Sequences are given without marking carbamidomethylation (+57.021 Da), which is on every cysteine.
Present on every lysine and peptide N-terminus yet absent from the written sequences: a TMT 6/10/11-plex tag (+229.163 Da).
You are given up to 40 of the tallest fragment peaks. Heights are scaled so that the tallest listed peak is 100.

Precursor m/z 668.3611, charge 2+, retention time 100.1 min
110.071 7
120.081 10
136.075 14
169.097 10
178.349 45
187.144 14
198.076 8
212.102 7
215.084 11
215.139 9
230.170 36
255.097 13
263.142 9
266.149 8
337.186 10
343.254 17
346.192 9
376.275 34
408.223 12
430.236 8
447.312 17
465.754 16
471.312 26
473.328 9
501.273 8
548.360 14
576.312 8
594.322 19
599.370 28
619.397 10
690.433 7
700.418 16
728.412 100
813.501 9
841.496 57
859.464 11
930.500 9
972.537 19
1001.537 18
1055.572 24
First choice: LQQELMTLM - firm
Modifications: only the fixed ones
Elemental formula: C55[13C]4H103N12[15N]O17S2
Calculated mass: 1334.7141 Da
Share of listed intensity explained: 48%
Bond coverage: 7 of 8
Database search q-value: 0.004
Protein: Ubiquitin-conjugating enzyme E2 C (UBE2C, O00762)
Precursor neutral mass: 1334.708 Da
Order not fixed by the main ion series: L8-M9
Identified fragments: 728.412 [b4]; 841.496 [b5]; 230.170 [cleaved tag]; 599.370 [b3]; 471.312 [b2]; 1055.572 [b7-H2O]; 972.537 [b6]; 343.254 [b1]; 700.418 [a4]; 263.142 [y2]; 813.501 [a5]

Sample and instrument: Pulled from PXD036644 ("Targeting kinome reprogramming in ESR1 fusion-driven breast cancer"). The study's record names Homo sapiens and Mus musculus. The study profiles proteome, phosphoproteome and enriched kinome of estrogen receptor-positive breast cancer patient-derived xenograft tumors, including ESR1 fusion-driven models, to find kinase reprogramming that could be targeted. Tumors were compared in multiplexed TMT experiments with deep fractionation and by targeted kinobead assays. The sample: material: patient-derived xenograft tumor; clinical group: ER-positive breast cancer; fraction: 05. Cleavage enzyme: trypsin. Instrument: LTQ Orbitrap; fragmentation: HCD.